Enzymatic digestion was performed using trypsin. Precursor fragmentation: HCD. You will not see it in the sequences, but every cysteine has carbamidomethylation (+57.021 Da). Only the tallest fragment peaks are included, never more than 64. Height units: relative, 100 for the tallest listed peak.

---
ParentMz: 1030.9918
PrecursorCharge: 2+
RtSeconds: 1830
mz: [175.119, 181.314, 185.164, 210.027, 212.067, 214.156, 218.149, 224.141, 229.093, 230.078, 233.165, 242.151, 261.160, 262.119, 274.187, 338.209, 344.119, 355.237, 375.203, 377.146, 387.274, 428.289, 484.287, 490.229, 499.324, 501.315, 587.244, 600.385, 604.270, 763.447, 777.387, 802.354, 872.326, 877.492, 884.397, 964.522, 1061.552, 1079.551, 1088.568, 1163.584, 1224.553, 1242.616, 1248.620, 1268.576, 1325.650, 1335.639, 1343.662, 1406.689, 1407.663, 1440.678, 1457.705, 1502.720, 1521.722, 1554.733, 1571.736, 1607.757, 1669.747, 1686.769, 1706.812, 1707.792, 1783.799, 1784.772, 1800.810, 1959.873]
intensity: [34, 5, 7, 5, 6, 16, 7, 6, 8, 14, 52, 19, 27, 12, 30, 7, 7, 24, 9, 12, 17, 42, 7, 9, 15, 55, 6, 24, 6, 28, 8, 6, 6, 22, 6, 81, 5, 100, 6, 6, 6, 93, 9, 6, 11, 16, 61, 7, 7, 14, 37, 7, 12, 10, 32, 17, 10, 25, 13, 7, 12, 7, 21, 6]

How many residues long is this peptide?
17 residues.

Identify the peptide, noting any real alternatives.
IFNDNNTYDSNYVNIVR
Reliability: confident

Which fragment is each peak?
175.119 y_1, 229.093 internal-NN, 230.078 internal-ND, 233.165 a_2, 261.160 b_2, 262.119 internal-FN, 274.187 y_2, 344.119 internal-NDN, 375.203 b_3, 377.146 internal-FND, 387.274 y_3, 484.287 y_4-NH3, 490.229 b_4, 501.315 y_4, 587.244 b_5-NH3, 600.385 y_5, 604.270 b_5, 763.447 y_6, 877.492 y_7, 964.522 y_8, 1079.551 y_9, 1242.616 y_10, 1325.650 y_11-H2O, 1343.662 y_11, 1440.678 y_12-NH3, 1457.705 y_12, 1554.733 y_13-NH3, 1571.736 y_13, 1669.747 y_14-NH3, 1686.769 y_14, 1783.799 y_15-NH3, 1800.810 y_15
Probably co-isolated: QLIVSNASCTTNCLAPLAK, charge 2, m/z 1031.03; its peaks: 218.149 y_2, 242.151 b_2, 355.237 b_3, 428.289 y_4, 499.324 y_5, 1335.639 y_12, 1607.757 y_15, 1706.812 y_16